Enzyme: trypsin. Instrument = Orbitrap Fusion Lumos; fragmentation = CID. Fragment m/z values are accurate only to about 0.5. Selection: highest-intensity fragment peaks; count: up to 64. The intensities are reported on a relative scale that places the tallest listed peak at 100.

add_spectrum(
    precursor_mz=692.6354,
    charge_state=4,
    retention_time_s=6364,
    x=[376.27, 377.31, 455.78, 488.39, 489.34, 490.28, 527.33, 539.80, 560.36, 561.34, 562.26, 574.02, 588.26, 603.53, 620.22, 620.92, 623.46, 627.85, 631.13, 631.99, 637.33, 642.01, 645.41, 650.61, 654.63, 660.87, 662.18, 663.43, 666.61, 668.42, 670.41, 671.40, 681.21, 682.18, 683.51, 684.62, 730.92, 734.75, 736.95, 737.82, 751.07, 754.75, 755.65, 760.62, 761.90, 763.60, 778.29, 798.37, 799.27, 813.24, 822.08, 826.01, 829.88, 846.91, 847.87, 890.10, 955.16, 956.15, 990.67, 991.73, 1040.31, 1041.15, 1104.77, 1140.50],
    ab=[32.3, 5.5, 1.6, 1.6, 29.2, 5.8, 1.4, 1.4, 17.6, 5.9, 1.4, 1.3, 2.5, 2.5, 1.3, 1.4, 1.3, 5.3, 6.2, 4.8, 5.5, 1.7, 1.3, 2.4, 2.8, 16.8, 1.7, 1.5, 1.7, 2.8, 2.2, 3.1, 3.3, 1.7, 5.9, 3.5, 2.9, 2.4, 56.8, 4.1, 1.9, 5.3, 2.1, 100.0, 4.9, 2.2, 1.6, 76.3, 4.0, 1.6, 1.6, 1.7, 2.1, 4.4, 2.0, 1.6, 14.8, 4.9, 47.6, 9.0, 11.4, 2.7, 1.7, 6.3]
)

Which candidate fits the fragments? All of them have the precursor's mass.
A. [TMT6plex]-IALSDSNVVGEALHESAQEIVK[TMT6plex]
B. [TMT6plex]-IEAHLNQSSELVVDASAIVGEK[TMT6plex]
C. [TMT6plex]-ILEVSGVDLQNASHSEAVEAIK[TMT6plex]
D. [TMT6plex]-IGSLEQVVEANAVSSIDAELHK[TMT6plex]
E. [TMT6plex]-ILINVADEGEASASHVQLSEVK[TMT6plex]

Answer: C

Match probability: 0.99
Marked peaks:
* 376.27 = y(1)
* 377.31 = y(1) iso1
* 489.34 = y(2)
* 490.28 = y(2) iso1
* 560.36 = y(3)
* 561.34 = y(3) iso1
* 671.40 = y(4)-H2O
* 846.91 = b(14)^2
* 955.16 = b(16)^2
* 990.67 = b(17)^2
* 1040.31 = b(18)^2